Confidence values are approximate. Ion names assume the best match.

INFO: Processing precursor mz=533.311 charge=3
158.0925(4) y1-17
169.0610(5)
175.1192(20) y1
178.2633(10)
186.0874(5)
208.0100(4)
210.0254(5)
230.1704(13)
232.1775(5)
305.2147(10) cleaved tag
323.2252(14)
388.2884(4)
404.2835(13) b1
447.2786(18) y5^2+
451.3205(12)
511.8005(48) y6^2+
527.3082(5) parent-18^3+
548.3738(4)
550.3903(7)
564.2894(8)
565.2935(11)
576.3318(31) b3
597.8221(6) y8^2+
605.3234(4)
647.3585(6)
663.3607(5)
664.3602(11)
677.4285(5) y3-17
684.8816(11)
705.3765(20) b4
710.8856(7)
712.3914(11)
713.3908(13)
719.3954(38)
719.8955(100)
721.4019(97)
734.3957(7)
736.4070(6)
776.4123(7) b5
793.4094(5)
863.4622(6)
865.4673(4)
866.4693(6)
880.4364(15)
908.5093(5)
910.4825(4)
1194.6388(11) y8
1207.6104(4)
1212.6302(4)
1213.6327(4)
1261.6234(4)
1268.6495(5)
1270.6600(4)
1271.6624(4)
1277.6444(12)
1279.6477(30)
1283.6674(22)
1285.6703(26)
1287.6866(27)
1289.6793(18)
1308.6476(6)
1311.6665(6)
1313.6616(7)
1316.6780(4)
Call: (+304.21)-VGDEAQSK(+304.21)R
Est. probability: 98%
Modifications: a TMTpro tag on the N-terminus and a TMTpro tag on K8
Share of listed intensity explained: 23%
Bonds covered: 5 of 8
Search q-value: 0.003
Precursor neutral mass: 1596.911 Da
Termini: one end was not made by the enzyme
Order taken from the database: G2-D3, Q6-K8

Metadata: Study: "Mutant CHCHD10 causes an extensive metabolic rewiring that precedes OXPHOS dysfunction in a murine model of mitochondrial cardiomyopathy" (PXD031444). Organism of origin: Mus musculus. Sample conditions: material: heart. The sample was digested using trypsin. Setup: Orbitrap Fusion Lumos, HCD.